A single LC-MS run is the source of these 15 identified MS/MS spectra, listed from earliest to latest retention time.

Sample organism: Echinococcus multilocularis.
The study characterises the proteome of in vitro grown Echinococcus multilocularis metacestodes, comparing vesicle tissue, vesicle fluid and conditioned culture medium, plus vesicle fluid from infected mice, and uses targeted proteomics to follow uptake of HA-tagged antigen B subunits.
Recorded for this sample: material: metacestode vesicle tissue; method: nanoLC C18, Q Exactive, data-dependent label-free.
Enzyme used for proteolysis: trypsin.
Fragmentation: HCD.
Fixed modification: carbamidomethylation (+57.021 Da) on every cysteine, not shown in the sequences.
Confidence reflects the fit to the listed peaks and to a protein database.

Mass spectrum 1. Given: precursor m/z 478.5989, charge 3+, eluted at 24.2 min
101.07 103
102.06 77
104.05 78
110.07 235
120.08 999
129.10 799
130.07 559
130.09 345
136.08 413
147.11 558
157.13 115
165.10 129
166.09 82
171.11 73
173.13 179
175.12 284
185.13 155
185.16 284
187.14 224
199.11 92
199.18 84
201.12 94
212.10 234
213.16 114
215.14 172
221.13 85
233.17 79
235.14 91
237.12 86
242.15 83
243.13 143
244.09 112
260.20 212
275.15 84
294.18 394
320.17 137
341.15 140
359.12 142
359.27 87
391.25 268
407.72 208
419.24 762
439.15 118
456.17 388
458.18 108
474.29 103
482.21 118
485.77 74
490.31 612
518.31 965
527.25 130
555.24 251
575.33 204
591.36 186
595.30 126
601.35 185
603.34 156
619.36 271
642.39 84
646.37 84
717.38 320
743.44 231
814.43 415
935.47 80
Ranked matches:
1) RYVVTPNEDVIK selected as M+1, 99%
Modified residues: none
Elemental formula: C64H105N17O20
Explained intensity: 54%
Precursor neutral mass: 1432.775 Da (M+1 peak)
Residues whose order the peaks leave open: R1-Y2
Marked peaks: 102.06 (immonium E); 129.10 (y1-H2O); 130.09 (y1-NH3); 136.08 (immonium Y); 147.11 (y1); 260.20 (y2); 320.17 (b2); 341.15 (int. PNE); 359.12 (int. NED); 359.27 (y3); 391.25 (a3); 407.72 (y7(2+)); 419.24 (b3); 456.17 (int. PNED); 474.29 (y4); 490.31 (a4); 518.31 (b4); 555.24 (int. PNEDV); 591.36 (a5); 601.35 (b5-H2O); 603.34 (y5); 619.36 (b5); 717.38 (y6); 814.43 (y7)

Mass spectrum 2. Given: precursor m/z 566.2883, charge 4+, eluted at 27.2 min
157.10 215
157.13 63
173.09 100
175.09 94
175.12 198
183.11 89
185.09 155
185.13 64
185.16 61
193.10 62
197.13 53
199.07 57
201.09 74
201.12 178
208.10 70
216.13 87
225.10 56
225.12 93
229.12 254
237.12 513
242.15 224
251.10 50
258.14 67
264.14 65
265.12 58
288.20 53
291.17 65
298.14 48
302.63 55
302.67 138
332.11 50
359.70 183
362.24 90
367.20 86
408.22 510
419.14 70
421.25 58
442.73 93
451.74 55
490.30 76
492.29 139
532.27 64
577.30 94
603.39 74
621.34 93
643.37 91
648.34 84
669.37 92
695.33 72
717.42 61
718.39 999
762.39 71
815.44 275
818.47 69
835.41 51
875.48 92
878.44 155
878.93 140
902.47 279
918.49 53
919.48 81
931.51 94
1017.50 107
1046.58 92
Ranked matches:
1) LQTYSSEDYKDLTNLQSKK selected as M+1, 99%
Modified residues: none
Elemental formula: C98H157N25O36
Explained intensity: 27%
Precursor neutral mass: 2261.124 Da (M+1 peak)
Residues whose order the peaks leave open: L1-Q2, T3-Y4, S5-D8, Y9-K10, D11-L12, S17-K19
Marked peaks: 225.12 (b2-NH3); 242.15 (b2); 332.11 (int. SED); 362.24 (y3); 419.14 (int. SSED); 490.30 (y4); 603.39 (y5); 669.37 (y11(2+)); 717.42 (y6); 718.39 (y12-NH3(2+)); 818.47 (y7); 878.44 (y15(2+)); 1046.58 (y9)

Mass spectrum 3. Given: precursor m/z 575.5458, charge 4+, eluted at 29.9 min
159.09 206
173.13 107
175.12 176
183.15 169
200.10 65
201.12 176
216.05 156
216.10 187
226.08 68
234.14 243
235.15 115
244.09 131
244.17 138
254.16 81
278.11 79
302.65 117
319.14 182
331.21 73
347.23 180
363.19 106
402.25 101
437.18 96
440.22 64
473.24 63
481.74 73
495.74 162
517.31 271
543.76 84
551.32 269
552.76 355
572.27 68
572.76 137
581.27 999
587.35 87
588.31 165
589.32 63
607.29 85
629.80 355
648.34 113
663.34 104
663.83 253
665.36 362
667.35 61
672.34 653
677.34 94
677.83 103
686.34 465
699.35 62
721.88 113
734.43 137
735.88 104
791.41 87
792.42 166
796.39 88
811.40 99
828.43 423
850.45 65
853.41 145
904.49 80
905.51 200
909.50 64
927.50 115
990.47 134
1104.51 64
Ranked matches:
1) RPEGLNEGHNGPIVYNGFLSK selected as M+1, 99%
Modified residues: none
Elemental formula: C102H156N30O31
Explained intensity: 58%
Precursor neutral mass: 2298.154 Da (M+1 peak)
Residues whose order the peaks leave open: R1-P2, E3-G4, L5-N6, G17-F18, S20-K21
Marked peaks: 173.13 (int. LS-CO); 201.12 (int. LS); 216.10 (int. NE-CO); 226.08 (int. NE-H2O); 234.14 (y2); 244.09 (int. NE); 254.16 (b2); 278.11 (int. YN); 319.14 (int. NGF); 347.23 (y3); 440.22 (b4); 495.74 (b9(2+)); 543.76 (b10-H2O(2+)); 551.32 (y5); 552.76 (b10(2+)); 572.27 (b11-H2O(2+)); 572.76 (b11-NH3(2+)); 581.27 (b11(2+)); 629.80 (b12(2+)); 648.34 (y6-NH3); 665.36 (y6); 667.35 (b6); 677.83 (b13-NH3(2+)); 686.34 (b13(2+)); 735.88 (b14(2+)); 796.39 (b7); 811.40 (y7-NH3); 828.43 (y7); 853.41 (b8); 927.50 (y8); 990.47 (b9)

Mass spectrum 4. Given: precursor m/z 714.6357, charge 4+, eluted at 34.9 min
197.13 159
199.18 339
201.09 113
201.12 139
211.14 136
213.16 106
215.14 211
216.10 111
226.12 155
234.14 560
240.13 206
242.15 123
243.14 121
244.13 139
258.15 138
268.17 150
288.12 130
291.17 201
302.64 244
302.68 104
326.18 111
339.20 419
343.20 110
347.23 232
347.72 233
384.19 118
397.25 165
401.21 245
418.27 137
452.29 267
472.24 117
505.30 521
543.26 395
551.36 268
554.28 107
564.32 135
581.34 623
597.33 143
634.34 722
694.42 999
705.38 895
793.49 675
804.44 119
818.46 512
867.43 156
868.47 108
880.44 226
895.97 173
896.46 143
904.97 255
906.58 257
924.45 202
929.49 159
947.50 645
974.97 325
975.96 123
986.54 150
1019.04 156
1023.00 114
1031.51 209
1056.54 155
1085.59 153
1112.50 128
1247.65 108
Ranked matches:
1) GGKPIQIVITNGGDKENSVELAESALSK selected as M+1, 99%
Modified residues: none
Elemental formula: C122H208N34O44
Explained intensity: 77%
Precursor neutral mass: 2854.514 Da (M+1 peak)
Residues whose order the peaks leave open: G1-K3, P4-Q6, G12-E16, N17-S18, S27-K28
Marked peaks: 197.13 (int. IT-H2O); 201.09 (int. AE); 201.12 (y4-NH3(2+)); 211.14 (int. PI); 215.14 (int. IT); 216.10 (int. TN); 226.12 (b3-NH3); 234.14 (y2); 240.13 (int. KE-H2O); 242.15 (int. IQ); 243.14 (b3); 244.13 (int. DK); 258.15 (int. KE); 288.12 (int. AES); 291.17 (b6(2+)); 339.20 (b7-NH3(2+)); 347.23 (y3); 347.72 (b7(2+)); 397.25 (b8(2+)); 418.27 (y4); 452.29 (int. PIQI); 505.30 (y5); 564.32 (b6-NH3); 581.34 (b6); 634.34 (y6); 694.42 (b7); 705.38 (y7); 793.49 (b8); 804.44 (b16(2+)); 818.46 (y8); 867.43 (y17(2+)); 895.97 (b18-H2O(2+)); 896.46 (b18-NH3(2+)); 904.97 (b18(2+)); 906.58 (b9); 924.45 (y18(2+)); 929.49 (y9-H2O); 947.50 (y9); 974.97 (y19(2+)); 1019.04 (b20(2+)); 1023.00 (y20-NH3(2+)); 1031.51 (y20(2+)); 1247.65 (y12)

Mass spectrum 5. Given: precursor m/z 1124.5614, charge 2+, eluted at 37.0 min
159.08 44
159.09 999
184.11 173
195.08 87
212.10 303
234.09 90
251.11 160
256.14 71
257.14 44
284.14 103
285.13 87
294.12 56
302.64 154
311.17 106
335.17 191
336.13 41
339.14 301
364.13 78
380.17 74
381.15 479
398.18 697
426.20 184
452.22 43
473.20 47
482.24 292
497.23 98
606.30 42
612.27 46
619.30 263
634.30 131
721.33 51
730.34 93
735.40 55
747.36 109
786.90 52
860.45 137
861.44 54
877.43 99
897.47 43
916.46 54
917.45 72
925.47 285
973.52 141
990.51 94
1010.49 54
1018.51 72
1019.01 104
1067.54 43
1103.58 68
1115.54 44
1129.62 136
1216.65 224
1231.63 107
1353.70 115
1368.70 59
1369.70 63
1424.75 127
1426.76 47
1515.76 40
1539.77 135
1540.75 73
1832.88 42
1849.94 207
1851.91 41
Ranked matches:
1) NPWPNVDAHSGVLLQHFGMK selected as M+1, 99%
Modified residues: none
Elemental formula: C102H151N29O27S
Explained intensity: 75%
Precursor neutral mass: 2247.108 Da (M+1 peak)
Residues whose order the peaks leave open: N1-P2, P4-V6, G11-V12, G18-K20
Marked peaks: 159.09 (immonium W); 184.11 (a2); 195.08 (b2-NH3); 212.10 (b2); 256.14 (int. PW-CO); 257.14 (int. HF-CO); 284.14 (int. PW); 285.13 (int. HF); 311.17 (int. PNV); 335.17 (y3); 336.13 (int. FGM); 380.17 (b3-H2O); 381.15 (b3-NH3); 398.18 (b3); 426.20 (int. PNVD); 473.20 (int. HFGM); 482.24 (y4); 497.23 (int. PNVDA); 619.30 (y5); 634.30 (int. PNVDAH); 730.34 (y6-NH3); 747.36 (y6); 860.45 (y7); 916.46 (y17-H2O(2+)); 925.47 (y17(2+)); 973.52 (y8); 1018.51 (y18(2+)); 1019.01 (y18(2+) isotope); 1115.54 (precursor-NH3(2+)); 1129.62 (y10); 1216.65 (y11); 1353.70 (y12); 1424.75 (y13); 1539.77 (y14); 1849.94 (y17)

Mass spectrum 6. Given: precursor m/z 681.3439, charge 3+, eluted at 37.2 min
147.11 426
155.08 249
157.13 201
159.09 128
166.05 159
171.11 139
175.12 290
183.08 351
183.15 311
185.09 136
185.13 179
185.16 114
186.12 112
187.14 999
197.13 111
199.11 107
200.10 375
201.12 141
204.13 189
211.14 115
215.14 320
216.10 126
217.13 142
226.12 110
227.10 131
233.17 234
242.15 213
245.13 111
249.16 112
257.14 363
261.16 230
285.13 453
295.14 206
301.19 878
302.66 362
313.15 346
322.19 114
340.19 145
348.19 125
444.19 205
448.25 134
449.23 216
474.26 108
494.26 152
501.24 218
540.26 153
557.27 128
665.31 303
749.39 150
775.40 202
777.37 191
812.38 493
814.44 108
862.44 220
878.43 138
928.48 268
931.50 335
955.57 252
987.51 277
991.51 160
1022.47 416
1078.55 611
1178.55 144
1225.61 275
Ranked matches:
1) AQPSQMLGPGSPIEEAFPGK selected as M+1, 90%
Modified residues: none
Elemental formula: C90H141N23O29S
Explained intensity: 28%
Precursor neutral mass: 2041.010 Da (M+1 peak)
Residues whose order the peaks leave open: A1-Q2, P3-S11, P12-I13, E14-A16
Marked peaks: 147.11 (y1); 183.08 (b2-NH3); 186.12 (y2-H2O); 200.10 (b2); 204.13 (y2); 295.14 (int. QPS-H2O); 301.19 (y3); 313.15 (int. QPS); 340.19 (int. PIE); 444.19 (int. PSQM); 448.25 (y4); 494.26 (y9(2+)); 540.26 (int. PIEEA); 557.27 (int. PSQML); 777.37 (y7); 987.51 (y9)

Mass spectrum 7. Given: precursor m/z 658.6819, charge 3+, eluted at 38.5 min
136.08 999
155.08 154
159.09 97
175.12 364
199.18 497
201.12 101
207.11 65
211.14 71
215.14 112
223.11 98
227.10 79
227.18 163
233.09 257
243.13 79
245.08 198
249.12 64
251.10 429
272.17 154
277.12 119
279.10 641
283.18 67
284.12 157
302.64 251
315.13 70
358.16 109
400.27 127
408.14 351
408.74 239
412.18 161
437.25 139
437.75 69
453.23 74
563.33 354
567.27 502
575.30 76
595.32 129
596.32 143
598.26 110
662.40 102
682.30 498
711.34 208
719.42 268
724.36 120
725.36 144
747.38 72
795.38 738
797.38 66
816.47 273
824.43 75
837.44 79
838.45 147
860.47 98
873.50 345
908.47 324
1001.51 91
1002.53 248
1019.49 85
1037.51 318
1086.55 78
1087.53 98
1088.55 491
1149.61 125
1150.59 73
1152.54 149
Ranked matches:
1) IPGEQWLFEGPGVYKPR selected as M+1, 99%
Modified residues: none
Elemental formula: C94H137N23O24
Explained intensity: 36%
Precursor neutral mass: 1973.024 Da (M+1 peak)
Residues whose order the peaks leave open: I1-P2, G3-W6
Marked peaks: 136.08 (immonium Y); 159.09 (immonium W); 175.12 (y1); 211.14 (b2); 272.17 (y2); 284.12 (int. PGE); 400.27 (y3); 408.74 (y7(2+)); 412.18 (int. PGEQ); 437.25 (y8(2+)); 563.33 (y4); 575.30 (y10(2+)); 598.26 (int. PGEQW); 662.40 (y5); 711.34 (b6); 719.42 (y6); 816.47 (y7); 824.43 (b7); 873.50 (y8); 1002.53 (y9); 1149.61 (y10)

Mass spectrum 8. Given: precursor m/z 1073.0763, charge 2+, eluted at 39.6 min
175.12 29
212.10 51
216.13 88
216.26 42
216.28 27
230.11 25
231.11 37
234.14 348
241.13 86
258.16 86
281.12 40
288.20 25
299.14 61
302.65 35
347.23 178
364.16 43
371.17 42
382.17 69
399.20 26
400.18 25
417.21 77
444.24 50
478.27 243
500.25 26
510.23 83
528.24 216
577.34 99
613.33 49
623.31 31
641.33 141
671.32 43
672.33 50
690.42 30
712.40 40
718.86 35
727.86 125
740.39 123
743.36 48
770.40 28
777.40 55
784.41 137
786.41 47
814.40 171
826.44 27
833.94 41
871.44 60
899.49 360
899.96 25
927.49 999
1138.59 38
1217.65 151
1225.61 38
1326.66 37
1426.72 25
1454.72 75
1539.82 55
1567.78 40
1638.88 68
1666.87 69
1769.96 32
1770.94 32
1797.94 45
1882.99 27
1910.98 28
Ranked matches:
1) TRWPMAAIPGGSTQLVMLSK selected as M+1, 99%
Modified residues: none
Elemental formula: C95H158N26O26S2
Explained intensity: 75%
Precursor neutral mass: 2144.138 Da (M+1 peak)
Residues whose order the peaks leave open: T1-R2, P4-M5, P9-G11, S19-K20
Marked peaks: 212.10 (int. PGG); 216.13 (y2-H2O); 230.11 (int. TQ); 231.11 (int. VM); 234.14 (y2); 241.13 (b2-NH3); 258.16 (b2); 299.14 (int. PGGS); 347.23 (y3); 371.17 (int. PMAA); 400.18 (int. PGGST); 444.24 (b3); 478.27 (y4); 528.24 (int. PGGSTQ); 577.34 (y5); 672.33 (b5); 690.42 (y6); 718.86 (b14-H2O(2+)); 727.86 (b14(2+)); 743.36 (b6); 784.41 (b15(2+)); 786.41 (a7); 814.40 (b7); 833.94 (b16(2+)); 899.49 (a8); 927.49 (b8); 1138.59 (b11); 1217.65 (y12); 1225.61 (b12); 1326.66 (b13); 1426.72 (a14); 1454.72 (b14); 1638.88 (a16); 1666.87 (b16); 1910.98 (b18)

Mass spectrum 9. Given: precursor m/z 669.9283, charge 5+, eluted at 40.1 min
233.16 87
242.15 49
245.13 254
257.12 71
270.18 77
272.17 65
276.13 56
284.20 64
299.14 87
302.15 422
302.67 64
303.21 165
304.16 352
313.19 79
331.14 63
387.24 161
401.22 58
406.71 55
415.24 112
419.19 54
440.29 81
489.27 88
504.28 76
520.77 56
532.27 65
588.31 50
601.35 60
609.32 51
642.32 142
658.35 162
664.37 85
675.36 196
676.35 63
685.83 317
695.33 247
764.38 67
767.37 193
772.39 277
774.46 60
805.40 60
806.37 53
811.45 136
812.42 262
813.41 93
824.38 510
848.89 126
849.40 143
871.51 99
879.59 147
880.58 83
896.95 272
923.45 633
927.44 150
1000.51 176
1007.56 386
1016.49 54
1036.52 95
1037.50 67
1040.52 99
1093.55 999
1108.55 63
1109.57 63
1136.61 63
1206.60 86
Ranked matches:
1) ALQQFQPHGPLVNSEYYSGWLDHWGEKR selected as M+3, 90%
2) ALQQFQPHGPLVN[+0.9840]SEYYSGWLDHWGEKR selected as M+2, 5%
Modified residues: none
Elemental formula: C154H216N42O43
Explained intensity: 23%
Precursor neutral mass: 3344.605 Da (M+3 peak)
Residues whose order the peaks leave open: A1-Q3, Q4-F5, Q6-P7, H8-L11, V12-E15, G19-W20, G25-E26, K27-R28
Marked peaks under the best match: 303.21 (y2); 313.19 (b3); 406.71 (y6(2+)); 489.27 (y4); 520.77 (y8(2+)); 588.31 (b5); 601.35 (int. PHGPLV); 609.32 (b11(2+)); 642.32 (y10(2+)); 675.36 (y5); 685.83 (y11(2+)); 767.37 (y12(2+)); 812.42 (y6); 813.41 (b7); 848.89 (y13(2+)); 927.44 (y7); 1040.52 (y8)

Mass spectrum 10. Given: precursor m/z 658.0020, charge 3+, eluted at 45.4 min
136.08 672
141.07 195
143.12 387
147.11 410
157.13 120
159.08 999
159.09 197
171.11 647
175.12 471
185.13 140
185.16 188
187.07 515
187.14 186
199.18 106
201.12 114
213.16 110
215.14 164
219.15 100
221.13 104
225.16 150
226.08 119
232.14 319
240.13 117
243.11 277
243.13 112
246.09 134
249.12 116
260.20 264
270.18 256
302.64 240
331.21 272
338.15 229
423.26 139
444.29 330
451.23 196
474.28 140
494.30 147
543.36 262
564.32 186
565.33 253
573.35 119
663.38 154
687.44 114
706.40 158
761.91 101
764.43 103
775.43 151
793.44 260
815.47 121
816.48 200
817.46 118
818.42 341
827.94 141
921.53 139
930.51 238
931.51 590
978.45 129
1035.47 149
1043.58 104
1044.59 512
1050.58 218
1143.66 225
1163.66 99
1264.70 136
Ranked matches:
1) DAMNQFTIEKDIAAYLK selected as M+1, 95%
Modified residues: none
Elemental formula: C88H139N21O28S
Explained intensity: 34%
Precursor neutral mass: 1970.984 Da (M+1 peak)
Residues whose order the peaks leave open: D1-A2, M3-Q5, D11-I12
Marked peaks: 136.08 (immonium Y); 147.11 (y1); 159.08 (a2); 187.07 (b2); 260.20 (y2); 423.26 (y3); 494.30 (y4); 565.33 (y5); 706.40 (y12(2+)); 761.91 (y13-NH3(2+)); 775.43 (y7-H2O); 793.44 (y7); 818.42 (y14-H2O(2+)); 921.53 (y8); 1050.58 (y9); 1163.66 (y10); 1264.70 (y11)

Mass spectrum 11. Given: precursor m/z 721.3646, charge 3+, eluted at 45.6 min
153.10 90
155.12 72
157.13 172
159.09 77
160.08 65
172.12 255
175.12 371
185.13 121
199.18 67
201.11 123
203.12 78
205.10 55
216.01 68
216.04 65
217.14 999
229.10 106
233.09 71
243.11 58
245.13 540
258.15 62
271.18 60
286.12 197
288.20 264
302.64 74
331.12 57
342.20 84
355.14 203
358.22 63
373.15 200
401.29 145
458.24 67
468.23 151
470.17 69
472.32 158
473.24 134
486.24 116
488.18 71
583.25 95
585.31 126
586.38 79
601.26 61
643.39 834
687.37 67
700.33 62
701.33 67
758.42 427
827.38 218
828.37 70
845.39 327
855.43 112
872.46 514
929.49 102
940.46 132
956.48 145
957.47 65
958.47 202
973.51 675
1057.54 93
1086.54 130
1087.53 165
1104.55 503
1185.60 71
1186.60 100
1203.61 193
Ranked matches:
1) MLLDPMGSIVMTNDGNAILR selected as M+1, 99%
Modified residues: none
Elemental formula: C91H157N25O29S3
Explained intensity: 77%
Precursor neutral mass: 2161.072 Da (M+1 peak)
Residues whose order the peaks leave open: M1-L2, P5-S8, G15-N16
Marked peaks: 157.13 (int. AI-CO); 175.12 (y1); 185.13 (int. AI); 205.10 (int. MT-CO); 217.14 (a2); 233.09 (int. MT); 243.11 (int. GNA); 245.13 (b2); 258.15 (int. GSI); 271.18 (y2-NH3); 286.12 (int. PMG); 288.20 (y2); 331.12 (int. TND); 342.20 (int. LLD); 358.22 (b3); 373.15 (int. PMGS); 401.29 (y3); 472.32 (y4); 473.24 (b4); 643.39 (y6); 758.42 (y7); 827.38 (b8-H2O); 845.39 (b8); 855.43 (y8-NH3); 872.46 (y8); 940.46 (b9-H2O); 956.48 (y9-NH3); 958.47 (b9); 973.51 (y9); 1057.54 (b10); 1086.54 (y10-H2O); 1087.53 (y10-NH3); 1104.55 (y10); 1185.60 (y11-H2O); 1186.60 (y11-NH3); 1203.61 (y11)

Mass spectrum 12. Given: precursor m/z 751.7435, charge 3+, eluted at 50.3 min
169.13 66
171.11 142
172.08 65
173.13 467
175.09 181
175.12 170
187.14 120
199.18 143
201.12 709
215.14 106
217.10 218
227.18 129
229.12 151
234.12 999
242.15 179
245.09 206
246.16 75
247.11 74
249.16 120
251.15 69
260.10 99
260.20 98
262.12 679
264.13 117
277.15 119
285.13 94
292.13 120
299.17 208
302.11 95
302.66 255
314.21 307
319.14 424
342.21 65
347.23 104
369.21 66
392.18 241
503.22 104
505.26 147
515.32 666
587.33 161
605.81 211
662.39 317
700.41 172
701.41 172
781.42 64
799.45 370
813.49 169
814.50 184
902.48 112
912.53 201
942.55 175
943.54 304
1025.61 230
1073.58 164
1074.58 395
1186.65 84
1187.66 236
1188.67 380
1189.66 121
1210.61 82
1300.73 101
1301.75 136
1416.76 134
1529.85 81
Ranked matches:
1) NFGLQYLDLYLIHFPASLK selected as M+1, 99%
Modified residues: none
Elemental formula: C110H162N24O27
Explained intensity: 60%
Precursor neutral mass: 2252.209 Da (M+1 peak)
Residues whose order the peaks leave open: N1-F2, L4-D8, P15-A16, L18-K19
Marked peaks: 171.11 (int. GL); 199.18 (int. LI-CO); 201.12 (y4-NH3(2+)); 227.18 (int. LI); 229.12 (int. LD); 234.12 (a2); 242.15 (int. LQ); 245.09 (b2-NH3); 249.16 (y5-H2O(2+)); 251.15 (int. IH); 260.20 (y2); 262.12 (b2); 264.13 (int. QY-CO); 277.15 (int. YL); 285.13 (int. HF); 292.13 (int. QY); 299.17 (int. GLQ); 302.11 (b3-NH3); 319.14 (b3); 347.23 (y3); 369.21 (int. PASL); 392.18 (int. YLD); 505.26 (int. YLDL); 515.32 (y5); 662.39 (y6); 781.42 (y7-H2O); 799.45 (y7); 902.48 (y15-NH3(2+)); 912.53 (y8); 1025.61 (y9); 1188.67 (y10); 1301.75 (y11)

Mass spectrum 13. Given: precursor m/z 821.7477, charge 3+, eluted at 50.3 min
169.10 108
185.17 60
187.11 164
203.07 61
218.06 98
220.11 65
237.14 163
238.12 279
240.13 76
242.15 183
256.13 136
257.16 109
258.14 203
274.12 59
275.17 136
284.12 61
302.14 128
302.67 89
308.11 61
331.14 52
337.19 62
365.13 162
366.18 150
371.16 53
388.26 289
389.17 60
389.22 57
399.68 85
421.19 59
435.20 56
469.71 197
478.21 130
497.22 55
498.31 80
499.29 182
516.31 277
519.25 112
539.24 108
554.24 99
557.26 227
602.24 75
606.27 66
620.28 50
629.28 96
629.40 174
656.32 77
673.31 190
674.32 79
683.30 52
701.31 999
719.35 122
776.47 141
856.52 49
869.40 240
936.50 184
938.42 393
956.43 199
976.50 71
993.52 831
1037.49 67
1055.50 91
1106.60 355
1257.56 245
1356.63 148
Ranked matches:
1) VHEMGFPASVSDVIGCFLQLQK selected as M+1, 99%
Modified residues: only the fixed ones
Elemental formula: C110H172N28O32S2
Explained intensity: 89%
Precursor neutral mass: 2462.221 Da (M+1 peak)
Residues whose order the peaks leave open: V1-H2, S11-D12, Q21-K22
Marked peaks: 169.10 (int. PA); 187.11 (int. SV); 203.07 (int. SD); 218.06 (int. GC); 237.14 (b2); 238.12 (int. PAS-H2O); 242.15 (int. LQ); 256.13 (int. PAS); 257.16 (y2-H2O); 258.14 (y2-NH3); 275.17 (y2); 284.12 (int. VSD-H2O); 302.14 (int. VSD); 308.11 (int. CF); 331.14 (int. IGC); 365.13 (int. GCF); 366.18 (b3); 388.26 (y3); 389.17 (int. SVSD); 389.22 (int. FLQ); 399.68 (b7(2+)); 421.19 (int. CFL); 435.20 (b8(2+)); 469.71 (b9-H2O(2+)); 478.21 (int. IGCF); 497.22 (b4); 498.31 (y4-H2O); 499.29 (y4-NH3); 516.31 (y4); 519.25 (b10-H2O(2+)); 554.24 (b5); 557.26 (int. PASVSD); 620.28 (b12-H2O(2+)); 629.28 (b12(2+)); 629.40 (y5); 673.31 (a6); 683.30 (b6-H2O); 701.31 (b6); 776.47 (y6); 869.40 (b8); 936.50 (y7); 938.42 (b9-H2O); 956.43 (b9); 976.50 (y8-NH3); 993.52 (y8); 1037.49 (b10-H2O); 1055.50 (b10); 1106.60 (y9); 1257.56 (b12); 1356.63 (b13)

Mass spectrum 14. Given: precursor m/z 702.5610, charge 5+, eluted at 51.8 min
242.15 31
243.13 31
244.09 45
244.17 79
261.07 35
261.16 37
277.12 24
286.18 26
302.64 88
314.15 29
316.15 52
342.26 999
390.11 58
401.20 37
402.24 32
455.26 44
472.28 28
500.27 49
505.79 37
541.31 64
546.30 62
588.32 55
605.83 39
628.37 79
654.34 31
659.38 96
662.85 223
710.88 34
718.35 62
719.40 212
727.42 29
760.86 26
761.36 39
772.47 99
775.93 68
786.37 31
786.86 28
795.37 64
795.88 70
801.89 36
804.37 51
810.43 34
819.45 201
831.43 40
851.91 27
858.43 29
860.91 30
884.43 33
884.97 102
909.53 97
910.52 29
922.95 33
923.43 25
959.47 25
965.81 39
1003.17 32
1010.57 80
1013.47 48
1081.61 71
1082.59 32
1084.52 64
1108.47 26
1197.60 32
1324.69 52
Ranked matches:
1) LATDVLNDWSHNATSLMSLINEATHLINKER selected as M+2, 95%
Modified residues: none
Elemental formula: C151H244N44O50S
Explained intensity: 46%
Precursor neutral mass: 3507.769 Da (M+2 peak)
Residues whose order the peaks leave open: L1-T3, L6-L16, N28-R31
Marked peaks: 244.09 (int. NE); 286.18 (b3); 316.15 (int. TDV); 401.20 (b4); 455.26 (y7(2+)); 472.28 (a5); 500.27 (b5); 505.79 (y8(2+)); 541.31 (y9(2+)); 546.30 (y4); 605.83 (y10(2+)); 654.34 (y11-NH3(2+)); 659.38 (y5); 662.85 (y11(2+)); 710.88 (y12-NH3(2+)); 719.40 (y12(2+)); 760.86 (b14-H2O(2+)); 761.36 (b14-NH3(2+)); 772.47 (y6); 775.93 (y13(2+)); 804.37 (b15-H2O(2+)); 819.45 (y14(2+)); 860.91 (b16-H2O(2+)); 884.97 (y15(2+)); 909.53 (y7); 1003.17 (y26(3+)); 1010.57 (y8); 1081.61 (y9); 1324.69 (y11)

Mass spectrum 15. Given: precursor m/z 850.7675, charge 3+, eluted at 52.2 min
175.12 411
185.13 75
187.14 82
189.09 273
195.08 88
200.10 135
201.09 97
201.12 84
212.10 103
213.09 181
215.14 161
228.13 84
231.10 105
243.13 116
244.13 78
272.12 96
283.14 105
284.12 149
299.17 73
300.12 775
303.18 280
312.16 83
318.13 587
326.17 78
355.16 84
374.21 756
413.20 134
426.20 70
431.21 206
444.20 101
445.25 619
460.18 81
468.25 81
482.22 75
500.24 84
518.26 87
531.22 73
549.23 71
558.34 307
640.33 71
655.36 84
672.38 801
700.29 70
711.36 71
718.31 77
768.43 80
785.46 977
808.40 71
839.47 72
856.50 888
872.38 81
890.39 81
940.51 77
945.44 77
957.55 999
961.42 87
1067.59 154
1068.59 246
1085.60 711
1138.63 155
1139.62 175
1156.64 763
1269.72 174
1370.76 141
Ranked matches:
1) STELSSMTAAAETLAQTALNLAAQR selected as M+1, 99%
Modified residues: none
Elemental formula: C105H181N31O40S
Explained intensity: 85%
Precursor neutral mass: 2549.281 Da (M+1 peak)
Residues whose order the peaks leave open: S1-T2, S5-E12
Marked peaks: 175.12 (y1); 185.13 (int. LA); 187.14 (int. TL-CO); 189.09 (b2); 200.10 (int. AQ); 201.09 (int. AE); 201.12 (int. LS); 213.09 (int. TE-H2O); 215.14 (int. TL); 228.13 (int. LN); 231.10 (int. TE); 243.13 (int. EL); 244.13 (int. TAA); 272.12 (int. AAE); 299.17 (int. ALN); 300.12 (b3-H2O); 303.18 (y2); 318.13 (b3); 374.21 (y3); 413.20 (b4-H2O); 431.21 (b4); 445.25 (y4); 558.34 (y5); 672.38 (y6); 718.31 (b7-H2O); 785.46 (y7); 839.47 (y8-NH3); 856.50 (y8); 890.39 (b9-H2O); 957.55 (y9); 961.42 (b10-H2O); 1067.59 (y10-H2O); 1068.59 (y10-NH3); 1085.60 (y10); 1138.63 (y11-H2O); 1139.62 (y11-NH3); 1156.64 (y11); 1269.72 (y12); 1370.76 (y13)